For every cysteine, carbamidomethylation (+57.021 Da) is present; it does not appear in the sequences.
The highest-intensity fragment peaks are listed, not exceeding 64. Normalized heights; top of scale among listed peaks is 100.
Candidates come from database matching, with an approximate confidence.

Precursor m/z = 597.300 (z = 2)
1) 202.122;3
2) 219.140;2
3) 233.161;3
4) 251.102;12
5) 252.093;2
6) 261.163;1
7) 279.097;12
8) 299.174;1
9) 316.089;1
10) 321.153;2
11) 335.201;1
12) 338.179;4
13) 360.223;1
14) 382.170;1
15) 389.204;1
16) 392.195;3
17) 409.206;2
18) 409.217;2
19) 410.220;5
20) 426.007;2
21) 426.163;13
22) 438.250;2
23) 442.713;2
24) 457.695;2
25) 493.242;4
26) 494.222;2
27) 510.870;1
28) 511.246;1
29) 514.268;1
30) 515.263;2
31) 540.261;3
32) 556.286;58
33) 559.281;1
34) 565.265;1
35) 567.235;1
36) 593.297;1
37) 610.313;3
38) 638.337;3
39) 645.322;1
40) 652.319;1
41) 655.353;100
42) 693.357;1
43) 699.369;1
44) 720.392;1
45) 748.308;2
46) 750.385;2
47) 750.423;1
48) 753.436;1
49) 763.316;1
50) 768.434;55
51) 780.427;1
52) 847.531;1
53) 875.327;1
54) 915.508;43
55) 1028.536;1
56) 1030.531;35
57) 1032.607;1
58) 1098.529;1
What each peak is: [(655.353, "y5"), (556.286, "y4"), (768.434, "y6"), (915.508, "y7"), (1030.531, "y8"), (426.163, "b3"), (251.102, "a2"), (279.097, "b2"), (338.179, "y2"), (392.195, "y3-NH3"), (321.153, "y2-NH3"), (409.217, "y3")]
Ranked matches:
1. YDFLVFAYR | 0.99
Modifications: none
Formula: C60H80N12O14
Share of listed intensity explained: 81%
Bonds covered: 7 of 8
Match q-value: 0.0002
Protein: Zona pellucida-binding protein 2 (Zpbp2, Q6X786)
Protein positions: 129-137
Organism: Mus musculus
Precursor neutral mass: 1192.585 Da

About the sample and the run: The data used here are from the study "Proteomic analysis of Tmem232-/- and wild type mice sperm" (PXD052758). The specimen is from Mus musculus. Conditions of this sample: material: sperm from caudal epididymis; time: 8 weeks old; multiplexed genotypes: Tmem232 knockout and wild type. The proteins had been digested by trypsin. Instrument for these spectra: timsTOF Pro. Charge deconvolution was applied to those fragments whose charge was readable.